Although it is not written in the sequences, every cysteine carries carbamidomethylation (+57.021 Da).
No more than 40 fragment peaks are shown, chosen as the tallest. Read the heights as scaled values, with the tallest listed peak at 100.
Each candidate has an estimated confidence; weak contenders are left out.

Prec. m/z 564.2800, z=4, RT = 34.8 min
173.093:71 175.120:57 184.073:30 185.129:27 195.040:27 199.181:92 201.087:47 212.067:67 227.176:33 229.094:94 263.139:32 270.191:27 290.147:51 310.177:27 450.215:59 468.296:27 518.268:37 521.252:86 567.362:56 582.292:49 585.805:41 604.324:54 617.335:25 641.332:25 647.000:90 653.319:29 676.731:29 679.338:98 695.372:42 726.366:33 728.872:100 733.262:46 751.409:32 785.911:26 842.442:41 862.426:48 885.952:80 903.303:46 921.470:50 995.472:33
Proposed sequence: NNSPASNIVTEHKNNLASGMR, probability 0.99
Elemental formula: C91H152N32O33S
Precursor error: -0.5 ppm
Intensity explained: 46%
Source protein: Gametocyte-specific factor 1 (GTSF1, Q8WW33)
Taxon: Homo sapiens
Observed mass: 2253.091 Da
Order not shown by the fragments: N7-I8, T10-K13, N14-L16, S18-M20
Ion assignments: 175.120 y1, 450.215 y4, 521.252 y5, 862.426 y8, 679.338 y12^2, 728.872 y13^2, 842.442 y15^2, 885.952 y16^2, 921.470 y17^2, 647.000 y18^3, 229.094 b2, 212.067 b2-NH3, 185.129 int(LA)

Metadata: This one is from Homo sapiens. MS2 fragmentation method: HCD.